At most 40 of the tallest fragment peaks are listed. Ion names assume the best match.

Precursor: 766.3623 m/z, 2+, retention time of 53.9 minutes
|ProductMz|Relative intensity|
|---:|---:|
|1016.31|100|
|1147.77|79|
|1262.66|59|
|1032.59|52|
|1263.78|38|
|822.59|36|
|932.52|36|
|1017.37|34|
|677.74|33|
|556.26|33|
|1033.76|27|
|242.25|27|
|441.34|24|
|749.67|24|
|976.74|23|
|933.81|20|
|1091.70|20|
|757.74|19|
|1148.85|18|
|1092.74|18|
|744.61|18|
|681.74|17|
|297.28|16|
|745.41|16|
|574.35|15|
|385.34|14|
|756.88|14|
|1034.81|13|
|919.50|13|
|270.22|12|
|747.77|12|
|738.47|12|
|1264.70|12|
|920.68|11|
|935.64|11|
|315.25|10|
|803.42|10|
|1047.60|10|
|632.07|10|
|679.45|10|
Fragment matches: y3 +YMK 441.34; y4 +D 556.26; y7 +NFD 932.52; y9 +SK 1147.77; y9++ 574.35; y10 +D 1262.66; y10++ 632.07; y11++ +V 681.74; b2 +(+57.02)-LV 270.22; b3 +D 385.34; b8 976.74; b9 +D 1091.70; a2 242.25; parent-H2O++ 757.74; y9 M+1 1148.85; y10 M+1 1263.78
Best candidate: (+57.02)-LVDSKNFDDYMK, probable
Mods: carbamidomethylation on the N-terminus
Precursor mass error: +5.0 ppm
Bond coverage: 6 of 11
Measured neutral mass: 1530.710 Da
Order not shown by the fragments: S4-K5, N6-D8, Y10-K12

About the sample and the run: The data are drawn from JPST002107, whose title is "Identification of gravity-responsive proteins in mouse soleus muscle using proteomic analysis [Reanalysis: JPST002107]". This one is from Mus musculus. Conditions of this sample: strain: C57BL/6J; material: soleus muscle; treatment: spaceflight. Enzyme used for proteolysis: trypsin. Spectrometer: LTQ Orbitrap Elite. Fragment m/z values are accurate only to about 0.5.